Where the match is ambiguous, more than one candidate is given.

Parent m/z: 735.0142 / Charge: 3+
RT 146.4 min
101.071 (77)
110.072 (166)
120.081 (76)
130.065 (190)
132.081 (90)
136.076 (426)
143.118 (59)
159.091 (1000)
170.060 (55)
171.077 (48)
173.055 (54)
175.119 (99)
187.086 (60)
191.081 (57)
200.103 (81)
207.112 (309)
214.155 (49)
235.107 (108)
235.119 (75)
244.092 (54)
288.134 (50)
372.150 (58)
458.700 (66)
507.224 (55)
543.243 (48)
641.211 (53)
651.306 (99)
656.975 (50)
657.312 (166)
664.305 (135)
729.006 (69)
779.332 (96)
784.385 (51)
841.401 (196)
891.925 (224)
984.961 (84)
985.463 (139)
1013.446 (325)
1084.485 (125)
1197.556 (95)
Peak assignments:
y1 +R: 175.119
y5: 664.305
y6 +D: 779.332
y7++ +H: 458.700
y8 +P: 1013.446
y8++: 507.224
y9 +A: 1084.485
y10 +L: 1197.556
y15++: 841.401
y16++ +T: 891.925
y17++ +W: 984.961
y17+++: 656.975
b2 +AY: 235.107
a2: 207.112
precursor-H2O+++: 729.006
int. N[Deamidated]G: 173.055
int. AQ: 200.103
int. PH: 235.119
int. N[Deamidated]GA: 244.092
int. WT: 288.134
int. N[Deamidated]GAQ: 372.150
Q immonium: 101.071
H immonium: 110.072
Y immonium: 136.076
W immonium: 159.091
y17++ M+1: 985.463
Peptide candidates:
- AYWTN[Deamidated]GAQILAPHDSEIC[Carbamidomethyl]R, probability 0.85
- AYWTNGAQ[Deamidated]ILAPHDSEIC[Carbamidomethyl]R, probability 0.15
Mods: deamidation on N5 and carbamidomethylation on C18
Molecular formula: C96H143N27O31S
Mass error: +2.0 ppm
Bond coverage: 10 of 18

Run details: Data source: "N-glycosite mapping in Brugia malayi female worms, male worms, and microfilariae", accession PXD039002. Material from Brugia malayi was analysed. Sample conditions: material: whole worms; time: adult male; treatment: PNGase F deglycosylation in 18O water; extract: total tryptic peptides (no enrichment). The peptides come from proteins digested with trypsin. Acquisition was done on Q Exactive.